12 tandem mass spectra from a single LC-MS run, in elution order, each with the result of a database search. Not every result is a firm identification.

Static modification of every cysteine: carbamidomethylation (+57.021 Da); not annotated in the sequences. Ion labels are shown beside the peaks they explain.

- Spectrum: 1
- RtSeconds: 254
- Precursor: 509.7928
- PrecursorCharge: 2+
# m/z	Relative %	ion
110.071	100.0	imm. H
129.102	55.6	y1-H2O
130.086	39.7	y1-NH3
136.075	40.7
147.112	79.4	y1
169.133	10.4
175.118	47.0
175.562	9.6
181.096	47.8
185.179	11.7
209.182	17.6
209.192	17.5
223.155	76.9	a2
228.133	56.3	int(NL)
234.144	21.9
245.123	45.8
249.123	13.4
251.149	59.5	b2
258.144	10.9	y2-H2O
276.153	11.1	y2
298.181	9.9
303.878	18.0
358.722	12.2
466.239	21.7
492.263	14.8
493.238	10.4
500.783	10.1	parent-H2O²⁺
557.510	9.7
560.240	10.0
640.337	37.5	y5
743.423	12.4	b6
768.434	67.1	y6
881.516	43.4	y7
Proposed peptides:
1. HLKHNLEK (90%)
Formula: C45H75N15O12 | Protein: Rho-associated protein kinase 1 (ROCK1, Q13464) | Taxon: Homo sapiens | Measured neutral mass: 1017.571 Da | Order not shown by the fragments: H4-L6

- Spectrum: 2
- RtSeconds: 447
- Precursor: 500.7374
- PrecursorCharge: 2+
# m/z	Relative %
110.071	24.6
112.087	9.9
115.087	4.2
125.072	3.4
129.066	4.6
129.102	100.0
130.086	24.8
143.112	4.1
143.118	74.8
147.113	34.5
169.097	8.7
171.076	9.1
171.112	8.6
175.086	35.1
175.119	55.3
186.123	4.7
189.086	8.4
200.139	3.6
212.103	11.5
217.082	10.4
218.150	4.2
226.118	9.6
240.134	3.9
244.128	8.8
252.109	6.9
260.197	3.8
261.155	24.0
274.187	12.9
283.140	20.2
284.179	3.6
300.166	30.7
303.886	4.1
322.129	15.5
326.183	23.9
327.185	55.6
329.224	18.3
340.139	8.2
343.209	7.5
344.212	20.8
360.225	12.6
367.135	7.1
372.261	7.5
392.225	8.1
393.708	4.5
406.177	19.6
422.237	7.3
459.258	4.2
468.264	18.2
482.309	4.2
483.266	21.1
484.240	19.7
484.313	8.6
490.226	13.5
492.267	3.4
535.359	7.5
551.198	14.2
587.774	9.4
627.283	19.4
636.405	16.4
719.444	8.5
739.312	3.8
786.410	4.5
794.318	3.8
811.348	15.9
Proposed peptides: no reliable match
Measured neutral mass: 999.460 Da

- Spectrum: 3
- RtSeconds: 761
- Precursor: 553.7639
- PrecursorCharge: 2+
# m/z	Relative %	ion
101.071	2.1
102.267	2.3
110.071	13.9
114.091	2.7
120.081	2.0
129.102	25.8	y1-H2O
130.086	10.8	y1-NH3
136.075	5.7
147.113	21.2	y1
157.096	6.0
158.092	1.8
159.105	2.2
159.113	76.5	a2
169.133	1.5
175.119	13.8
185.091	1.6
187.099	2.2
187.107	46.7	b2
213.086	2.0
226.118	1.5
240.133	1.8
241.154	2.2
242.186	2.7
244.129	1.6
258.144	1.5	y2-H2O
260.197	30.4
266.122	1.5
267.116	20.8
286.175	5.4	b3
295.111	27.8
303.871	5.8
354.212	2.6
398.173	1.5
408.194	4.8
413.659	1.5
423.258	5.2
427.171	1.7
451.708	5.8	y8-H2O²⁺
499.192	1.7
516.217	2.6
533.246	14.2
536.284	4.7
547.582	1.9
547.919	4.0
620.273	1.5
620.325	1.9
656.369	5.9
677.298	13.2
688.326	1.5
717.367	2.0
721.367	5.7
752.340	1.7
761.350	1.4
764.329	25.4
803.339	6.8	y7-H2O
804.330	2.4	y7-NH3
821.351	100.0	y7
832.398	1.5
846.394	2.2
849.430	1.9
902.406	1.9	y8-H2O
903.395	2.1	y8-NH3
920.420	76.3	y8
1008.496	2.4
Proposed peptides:
1. VSVESEEAEK (45%)
Measured neutral mass: 1105.513 Da

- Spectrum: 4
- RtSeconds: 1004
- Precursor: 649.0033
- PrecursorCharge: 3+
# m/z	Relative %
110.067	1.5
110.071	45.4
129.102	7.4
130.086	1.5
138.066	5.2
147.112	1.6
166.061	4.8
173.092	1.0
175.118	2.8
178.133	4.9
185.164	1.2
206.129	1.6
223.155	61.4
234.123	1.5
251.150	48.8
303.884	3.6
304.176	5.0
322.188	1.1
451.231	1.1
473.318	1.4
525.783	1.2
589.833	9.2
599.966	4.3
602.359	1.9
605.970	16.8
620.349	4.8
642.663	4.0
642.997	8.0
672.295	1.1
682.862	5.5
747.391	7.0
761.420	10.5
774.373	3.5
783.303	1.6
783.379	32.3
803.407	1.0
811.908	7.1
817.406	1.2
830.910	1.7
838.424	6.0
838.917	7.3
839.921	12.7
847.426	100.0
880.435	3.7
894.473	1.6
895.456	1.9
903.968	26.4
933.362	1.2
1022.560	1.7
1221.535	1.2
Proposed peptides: no confident match
Measured neutral mass: 1943.988 Da

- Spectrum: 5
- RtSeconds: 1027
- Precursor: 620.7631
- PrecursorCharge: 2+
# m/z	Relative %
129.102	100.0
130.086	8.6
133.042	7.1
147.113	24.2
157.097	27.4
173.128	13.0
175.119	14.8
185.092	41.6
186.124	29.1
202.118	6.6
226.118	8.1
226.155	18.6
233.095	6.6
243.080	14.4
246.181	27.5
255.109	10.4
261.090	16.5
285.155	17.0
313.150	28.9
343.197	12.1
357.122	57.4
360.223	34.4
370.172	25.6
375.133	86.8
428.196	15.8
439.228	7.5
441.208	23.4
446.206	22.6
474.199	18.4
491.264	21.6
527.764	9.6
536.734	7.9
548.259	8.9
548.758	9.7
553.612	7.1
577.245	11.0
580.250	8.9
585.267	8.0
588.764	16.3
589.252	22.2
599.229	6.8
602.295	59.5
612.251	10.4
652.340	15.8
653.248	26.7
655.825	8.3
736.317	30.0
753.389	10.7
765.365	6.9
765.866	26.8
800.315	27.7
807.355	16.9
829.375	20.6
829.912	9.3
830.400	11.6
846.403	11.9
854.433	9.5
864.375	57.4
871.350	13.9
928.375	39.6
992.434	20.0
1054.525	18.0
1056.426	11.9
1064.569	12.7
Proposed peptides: unidentified
Measured neutral mass: 1239.512 Da

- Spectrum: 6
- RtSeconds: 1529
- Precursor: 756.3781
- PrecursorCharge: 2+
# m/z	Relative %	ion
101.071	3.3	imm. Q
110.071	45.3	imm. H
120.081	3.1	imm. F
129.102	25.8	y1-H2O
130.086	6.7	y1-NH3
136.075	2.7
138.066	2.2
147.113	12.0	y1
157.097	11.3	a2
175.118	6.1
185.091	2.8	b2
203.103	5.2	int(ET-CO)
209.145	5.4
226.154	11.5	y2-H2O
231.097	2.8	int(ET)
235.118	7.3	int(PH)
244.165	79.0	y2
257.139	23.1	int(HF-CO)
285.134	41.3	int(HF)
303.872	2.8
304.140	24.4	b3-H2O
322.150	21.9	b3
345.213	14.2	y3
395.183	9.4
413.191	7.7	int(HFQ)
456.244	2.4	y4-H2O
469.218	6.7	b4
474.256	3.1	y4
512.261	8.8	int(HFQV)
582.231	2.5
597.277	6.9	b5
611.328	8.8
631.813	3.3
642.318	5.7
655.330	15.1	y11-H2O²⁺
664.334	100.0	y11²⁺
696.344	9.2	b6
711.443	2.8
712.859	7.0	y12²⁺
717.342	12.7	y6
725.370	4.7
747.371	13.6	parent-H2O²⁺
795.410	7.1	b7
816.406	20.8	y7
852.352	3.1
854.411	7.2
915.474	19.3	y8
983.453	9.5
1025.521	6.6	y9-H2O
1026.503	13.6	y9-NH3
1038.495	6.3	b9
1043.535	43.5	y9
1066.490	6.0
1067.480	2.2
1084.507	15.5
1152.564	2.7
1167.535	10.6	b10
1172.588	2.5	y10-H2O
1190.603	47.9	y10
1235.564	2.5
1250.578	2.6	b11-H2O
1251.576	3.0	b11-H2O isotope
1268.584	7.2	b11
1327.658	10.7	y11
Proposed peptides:
1. SPHFQVVNEETPK (99%)
Formula: C67H102N18O22 | Protein: Rab GTPase-activating protein 1 (RABGAP1, Q9Y3P9) | Taxon: Homo sapiens | Measured neutral mass: 1510.742 Da | Order not shown by the fragments: N8-E9

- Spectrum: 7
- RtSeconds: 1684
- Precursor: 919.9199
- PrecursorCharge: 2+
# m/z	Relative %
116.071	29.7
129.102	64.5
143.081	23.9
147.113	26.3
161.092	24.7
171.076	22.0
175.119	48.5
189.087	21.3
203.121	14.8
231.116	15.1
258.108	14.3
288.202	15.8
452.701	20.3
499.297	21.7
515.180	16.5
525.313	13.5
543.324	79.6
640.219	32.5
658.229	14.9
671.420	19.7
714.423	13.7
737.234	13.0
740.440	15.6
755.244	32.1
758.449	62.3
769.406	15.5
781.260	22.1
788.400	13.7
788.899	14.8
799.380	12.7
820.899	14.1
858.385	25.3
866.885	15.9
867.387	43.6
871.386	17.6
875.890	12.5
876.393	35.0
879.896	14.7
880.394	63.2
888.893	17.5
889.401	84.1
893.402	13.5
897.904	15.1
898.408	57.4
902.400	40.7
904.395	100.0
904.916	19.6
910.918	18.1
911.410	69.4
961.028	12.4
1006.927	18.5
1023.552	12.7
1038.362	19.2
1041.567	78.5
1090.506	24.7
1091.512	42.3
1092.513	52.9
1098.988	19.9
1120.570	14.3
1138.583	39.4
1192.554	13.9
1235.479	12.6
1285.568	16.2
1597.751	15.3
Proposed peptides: unassigned
Measured neutral mass: 1837.825 Da

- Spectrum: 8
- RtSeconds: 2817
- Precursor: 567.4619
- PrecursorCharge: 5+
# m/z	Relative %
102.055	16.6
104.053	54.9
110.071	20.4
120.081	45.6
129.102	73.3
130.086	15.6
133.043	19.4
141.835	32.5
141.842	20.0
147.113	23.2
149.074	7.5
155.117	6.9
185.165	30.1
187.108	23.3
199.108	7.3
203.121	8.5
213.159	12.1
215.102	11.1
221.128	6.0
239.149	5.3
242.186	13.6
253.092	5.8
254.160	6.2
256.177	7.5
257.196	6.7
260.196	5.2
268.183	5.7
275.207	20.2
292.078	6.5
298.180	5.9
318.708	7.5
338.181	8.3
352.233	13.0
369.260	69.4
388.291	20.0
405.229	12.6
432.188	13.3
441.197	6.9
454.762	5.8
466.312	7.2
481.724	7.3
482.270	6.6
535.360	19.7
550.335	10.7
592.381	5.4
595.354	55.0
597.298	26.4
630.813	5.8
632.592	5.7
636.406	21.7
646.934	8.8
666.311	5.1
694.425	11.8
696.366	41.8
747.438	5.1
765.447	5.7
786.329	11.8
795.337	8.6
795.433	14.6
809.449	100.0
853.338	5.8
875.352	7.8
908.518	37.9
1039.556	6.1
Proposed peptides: no peptide assigned
Measured neutral mass: 2832.273 Da

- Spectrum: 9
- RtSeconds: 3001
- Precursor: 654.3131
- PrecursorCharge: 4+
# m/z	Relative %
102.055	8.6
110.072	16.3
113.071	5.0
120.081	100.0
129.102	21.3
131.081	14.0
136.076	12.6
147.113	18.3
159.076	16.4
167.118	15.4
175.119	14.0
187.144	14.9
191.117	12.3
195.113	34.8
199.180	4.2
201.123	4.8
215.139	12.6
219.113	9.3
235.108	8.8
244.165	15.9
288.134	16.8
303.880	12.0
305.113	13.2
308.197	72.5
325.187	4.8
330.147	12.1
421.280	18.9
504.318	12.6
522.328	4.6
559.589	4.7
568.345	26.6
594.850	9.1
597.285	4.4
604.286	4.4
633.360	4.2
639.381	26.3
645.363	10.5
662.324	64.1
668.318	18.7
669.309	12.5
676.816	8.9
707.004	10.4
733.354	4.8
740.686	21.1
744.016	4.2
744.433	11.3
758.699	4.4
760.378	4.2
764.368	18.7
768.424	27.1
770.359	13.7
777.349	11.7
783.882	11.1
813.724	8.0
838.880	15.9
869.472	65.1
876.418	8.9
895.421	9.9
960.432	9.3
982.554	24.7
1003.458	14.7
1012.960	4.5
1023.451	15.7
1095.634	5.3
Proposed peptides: no peptide assigned
Measured neutral mass: 2613.223 Da

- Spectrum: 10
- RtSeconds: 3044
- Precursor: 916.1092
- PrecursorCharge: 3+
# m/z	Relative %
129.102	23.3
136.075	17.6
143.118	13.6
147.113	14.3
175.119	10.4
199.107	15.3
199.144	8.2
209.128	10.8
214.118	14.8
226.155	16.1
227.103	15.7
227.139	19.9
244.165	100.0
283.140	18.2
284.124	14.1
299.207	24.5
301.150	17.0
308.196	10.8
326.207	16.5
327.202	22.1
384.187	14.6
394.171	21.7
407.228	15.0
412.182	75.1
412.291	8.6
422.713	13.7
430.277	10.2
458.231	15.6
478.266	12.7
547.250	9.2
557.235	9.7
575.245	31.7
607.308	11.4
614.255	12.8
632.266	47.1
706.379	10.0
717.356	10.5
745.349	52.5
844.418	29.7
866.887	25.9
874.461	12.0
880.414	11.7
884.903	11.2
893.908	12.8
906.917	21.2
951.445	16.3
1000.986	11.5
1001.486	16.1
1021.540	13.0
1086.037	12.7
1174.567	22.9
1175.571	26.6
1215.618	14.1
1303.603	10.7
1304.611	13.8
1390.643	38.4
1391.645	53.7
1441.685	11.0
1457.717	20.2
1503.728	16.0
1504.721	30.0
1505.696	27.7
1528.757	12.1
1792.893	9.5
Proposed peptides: no confident match
Measured neutral mass: 2745.306 Da
Some peaks fit a peptide that may have been co-isolated: GVGIISEGNETVEDIAAR (2+), giving y1 175.119, b3 214.118, b4 327.202, y4 430.277, y8 874.461, y11 1174.567, y13 1390.643, y14 1503.728

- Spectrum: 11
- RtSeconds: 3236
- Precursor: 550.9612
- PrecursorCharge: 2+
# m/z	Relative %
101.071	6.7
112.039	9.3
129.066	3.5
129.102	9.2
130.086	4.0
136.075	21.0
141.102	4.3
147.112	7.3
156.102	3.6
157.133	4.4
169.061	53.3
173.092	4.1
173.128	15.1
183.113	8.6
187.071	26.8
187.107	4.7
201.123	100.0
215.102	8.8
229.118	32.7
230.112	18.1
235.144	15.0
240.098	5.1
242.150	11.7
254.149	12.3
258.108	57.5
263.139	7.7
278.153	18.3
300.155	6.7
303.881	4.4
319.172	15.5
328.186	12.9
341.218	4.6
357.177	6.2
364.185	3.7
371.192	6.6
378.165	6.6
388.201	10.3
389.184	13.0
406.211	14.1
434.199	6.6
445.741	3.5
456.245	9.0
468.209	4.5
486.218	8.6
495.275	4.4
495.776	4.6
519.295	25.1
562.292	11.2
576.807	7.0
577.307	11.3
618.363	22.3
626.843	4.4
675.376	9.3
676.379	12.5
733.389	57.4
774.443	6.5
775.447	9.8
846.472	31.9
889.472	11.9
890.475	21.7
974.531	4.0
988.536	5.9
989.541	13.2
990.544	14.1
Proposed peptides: no reliable match
Measured neutral mass: 1099.908 Da
Some peaks fit a peptide that may have been co-isolated: DLATVYVDVLKDSGR (3+), giving b2 229.118, b3 300.155, y3 319.172, y4 434.199, y5 562.292, y6 675.376, y7 774.443, y8 889.472, y9 988.536

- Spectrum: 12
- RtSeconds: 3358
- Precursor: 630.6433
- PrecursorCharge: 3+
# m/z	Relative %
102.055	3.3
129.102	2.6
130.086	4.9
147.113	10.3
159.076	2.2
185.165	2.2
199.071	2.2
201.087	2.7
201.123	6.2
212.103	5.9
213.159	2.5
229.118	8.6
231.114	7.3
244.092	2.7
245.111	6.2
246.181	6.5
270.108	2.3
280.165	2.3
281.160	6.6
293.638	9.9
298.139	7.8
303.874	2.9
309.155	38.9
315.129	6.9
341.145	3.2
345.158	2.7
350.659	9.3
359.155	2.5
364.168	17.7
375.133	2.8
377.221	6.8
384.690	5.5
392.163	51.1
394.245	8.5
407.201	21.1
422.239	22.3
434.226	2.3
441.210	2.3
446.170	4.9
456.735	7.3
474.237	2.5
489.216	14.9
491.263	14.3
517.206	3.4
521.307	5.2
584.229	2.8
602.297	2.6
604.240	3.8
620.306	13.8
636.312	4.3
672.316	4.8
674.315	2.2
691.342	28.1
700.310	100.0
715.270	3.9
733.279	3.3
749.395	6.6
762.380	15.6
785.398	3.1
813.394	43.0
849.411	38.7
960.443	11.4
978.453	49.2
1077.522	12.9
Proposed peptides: no peptide assigned
Measured neutral mass: 1888.908 Da

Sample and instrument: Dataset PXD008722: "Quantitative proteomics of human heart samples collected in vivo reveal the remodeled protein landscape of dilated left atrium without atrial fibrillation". The sample comes from Homo sapiens. Recorded for this sample: material: right atrium biopsy; clinical group: mitral valve regurgitation; fraction: 9. The enzyme used for digestion was trypsin. Note that the data were acquired on Q Exactive with HCD fragmentation.